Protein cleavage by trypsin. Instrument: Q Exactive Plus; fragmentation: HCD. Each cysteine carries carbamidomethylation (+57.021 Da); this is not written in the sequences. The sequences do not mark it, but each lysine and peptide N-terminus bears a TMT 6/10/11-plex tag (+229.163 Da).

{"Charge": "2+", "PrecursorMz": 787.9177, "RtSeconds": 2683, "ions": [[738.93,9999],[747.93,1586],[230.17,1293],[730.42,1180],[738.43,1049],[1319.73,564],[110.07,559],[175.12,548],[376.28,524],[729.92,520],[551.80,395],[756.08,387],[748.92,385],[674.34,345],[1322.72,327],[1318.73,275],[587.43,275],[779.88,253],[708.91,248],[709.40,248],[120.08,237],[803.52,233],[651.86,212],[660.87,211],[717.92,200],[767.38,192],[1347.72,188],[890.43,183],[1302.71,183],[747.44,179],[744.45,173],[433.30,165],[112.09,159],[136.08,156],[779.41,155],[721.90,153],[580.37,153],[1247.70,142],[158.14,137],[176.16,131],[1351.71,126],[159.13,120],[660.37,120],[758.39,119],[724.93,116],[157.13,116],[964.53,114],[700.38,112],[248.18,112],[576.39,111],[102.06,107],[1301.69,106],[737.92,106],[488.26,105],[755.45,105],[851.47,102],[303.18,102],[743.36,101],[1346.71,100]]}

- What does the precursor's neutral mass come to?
  Evaluating 2 × (m/z − 1.00728) gives 1573.821 Da.

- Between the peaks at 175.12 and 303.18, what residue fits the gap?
  A residue mass of 128.06, that of glutamine (Q), matches the observed gap of 128.06.

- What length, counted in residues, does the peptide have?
  It has 8 residues.

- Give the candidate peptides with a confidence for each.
  KFS(ph)WGQQR - very strong, 99%

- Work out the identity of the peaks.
  p-H3PO4^2 738.93 | intact tag 230.17 | y1 175.12 | y5 674.34 | b1 587.43 | immonium F 120.08 | b3-H3PO4 803.52 | y7-H3PO4 890.43 | immonium R-NH3 112.09 | p-NH3^2 779.41 | y4 488.26 | y2 303.18 | y6-H3PO4 743.36

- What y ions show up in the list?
  y1, y2, y4 and y5.

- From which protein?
  Ubiquitin carboxyl-terminal hydrolase 20 (Usp20, Q8C6M1), residues 332 to 339.

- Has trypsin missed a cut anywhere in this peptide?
  n = 1; after K1.